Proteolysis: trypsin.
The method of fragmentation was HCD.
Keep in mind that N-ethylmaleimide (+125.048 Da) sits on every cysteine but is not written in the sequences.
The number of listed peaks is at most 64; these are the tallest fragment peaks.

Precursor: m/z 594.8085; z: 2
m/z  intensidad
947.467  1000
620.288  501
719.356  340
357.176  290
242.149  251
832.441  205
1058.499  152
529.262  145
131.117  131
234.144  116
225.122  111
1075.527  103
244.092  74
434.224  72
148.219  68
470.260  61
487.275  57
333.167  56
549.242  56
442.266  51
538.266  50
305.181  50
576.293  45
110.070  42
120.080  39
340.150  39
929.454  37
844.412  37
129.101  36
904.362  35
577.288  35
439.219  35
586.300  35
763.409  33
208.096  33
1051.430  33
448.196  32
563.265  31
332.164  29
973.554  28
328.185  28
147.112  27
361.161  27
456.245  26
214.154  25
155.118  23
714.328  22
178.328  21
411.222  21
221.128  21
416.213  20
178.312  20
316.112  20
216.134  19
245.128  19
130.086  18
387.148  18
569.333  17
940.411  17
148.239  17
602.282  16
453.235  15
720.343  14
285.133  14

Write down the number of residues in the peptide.
Its length is 11 residues.

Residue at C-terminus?
Lysine, written K.

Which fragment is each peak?
y1 (147.11), y2 (234.14), y3 (305.18), y4 (434.22), y5 (563.27), y6 (620.29), y7 (719.36), y8 (832.44), y9 (947.47), y10 (1075.53), y10(2+) (538.27), b2 (242.15), b3 (357.18), b4 (470.26), b5 (569.33), y1-H2O (129.10), y1-NH3 (130.09), y2-H2O (216.13), y4-H2O (416.21), y6-H2O (602.28), y9-H2O (929.45), y10-NH3 (1058.50), y10-H2O(2+) (529.26), b2-NH3 (225.12), b3-NH3 (340.15), b4-NH3 (453.24), a2 (214.15), a4 (442.27), parent-NH3(2+) (586.30), internal QD (244.09), internal GEE (316.11), internal DLV (328.19), internal GEEA (387.15), internal QDLV (456.25)

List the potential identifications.
#1 IQDLVGEEASK - 99%